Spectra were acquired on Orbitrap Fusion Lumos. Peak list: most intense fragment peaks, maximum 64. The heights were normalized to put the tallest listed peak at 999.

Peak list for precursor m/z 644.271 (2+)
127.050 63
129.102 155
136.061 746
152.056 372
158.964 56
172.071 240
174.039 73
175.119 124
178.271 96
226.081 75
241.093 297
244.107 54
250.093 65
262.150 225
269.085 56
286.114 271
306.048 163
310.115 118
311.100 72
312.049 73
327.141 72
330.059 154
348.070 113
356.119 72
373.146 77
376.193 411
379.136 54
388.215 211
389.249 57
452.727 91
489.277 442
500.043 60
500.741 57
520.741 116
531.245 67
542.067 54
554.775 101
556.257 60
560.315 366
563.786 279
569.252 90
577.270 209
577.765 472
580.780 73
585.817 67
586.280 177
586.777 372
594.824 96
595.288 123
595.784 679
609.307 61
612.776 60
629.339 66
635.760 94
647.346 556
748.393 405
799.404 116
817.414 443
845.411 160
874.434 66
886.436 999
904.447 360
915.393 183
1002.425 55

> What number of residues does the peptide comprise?
Residue count: 13.

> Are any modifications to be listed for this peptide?
Yes, the following: phosphorylation on S6.

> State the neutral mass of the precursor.
It is 1286.527 Da, since (m/z − 1.00728) × 2 gives that value.

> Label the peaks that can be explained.
175.12 y1 +R
262.15 y2 +S
376.19 y3 +N
489.28 y4 +L
560.32 y5 +A
647.35 y6 +S
748.39 y7 +T
915.39 y8 +S(ph)
1002.43 y9 +S
172.07 b3 +GGG
286.11 b4 +N
373.15 b5 +S
629.34 y6-H2O
817.41 y8-H3PO4
904.45 y9-H3PO4
452.73 y9-H3PO4²⁺
269.09 b4-NH3
356.12 b5-NH3
635.76 prec-NH3²⁺

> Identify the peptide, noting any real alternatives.
GGGNSS(ph)TSALNSR
Certainty: very high, 98%

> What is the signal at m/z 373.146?
The ion observed at m/z 373.146 is b5. It represents the first 5 residues (GGGNS), charge 1+.